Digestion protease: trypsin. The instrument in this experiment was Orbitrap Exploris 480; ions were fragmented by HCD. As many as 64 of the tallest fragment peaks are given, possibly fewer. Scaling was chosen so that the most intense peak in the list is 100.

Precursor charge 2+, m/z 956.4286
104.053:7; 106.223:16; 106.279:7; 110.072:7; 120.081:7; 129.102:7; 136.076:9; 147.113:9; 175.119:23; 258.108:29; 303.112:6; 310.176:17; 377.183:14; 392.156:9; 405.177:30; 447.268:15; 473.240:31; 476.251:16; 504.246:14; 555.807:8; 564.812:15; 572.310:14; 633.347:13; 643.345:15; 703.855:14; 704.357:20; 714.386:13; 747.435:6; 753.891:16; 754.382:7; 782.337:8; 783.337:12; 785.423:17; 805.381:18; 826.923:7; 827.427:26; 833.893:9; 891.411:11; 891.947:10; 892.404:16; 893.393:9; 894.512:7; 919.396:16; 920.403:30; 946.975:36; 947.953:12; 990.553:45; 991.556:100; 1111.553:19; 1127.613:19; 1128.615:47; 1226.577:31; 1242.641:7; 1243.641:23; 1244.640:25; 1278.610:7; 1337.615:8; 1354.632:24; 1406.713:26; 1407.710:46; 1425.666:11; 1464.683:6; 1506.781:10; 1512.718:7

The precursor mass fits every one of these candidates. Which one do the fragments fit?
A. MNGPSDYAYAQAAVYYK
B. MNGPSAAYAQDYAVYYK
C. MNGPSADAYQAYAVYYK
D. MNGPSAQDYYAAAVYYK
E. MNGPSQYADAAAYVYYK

D

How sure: good, 90%
Annotation: 104.05 immonium M; 129.10 y1-H2O; 136.08 immonium Y; 147.11 y1; 303.11 b3; 310.18 y2; 377.18 int YAAA; 473.24 y3; 572.31 y4; 643.35 y5; 714.39 y6; 785.42 y7; 805.38 y14 2+; 833.89 y15 2+; 1111.55 y9; 1226.58 y10; 1337.62 y11-NH3; 1354.63 y11; 1425.67 y12; 1512.72 y13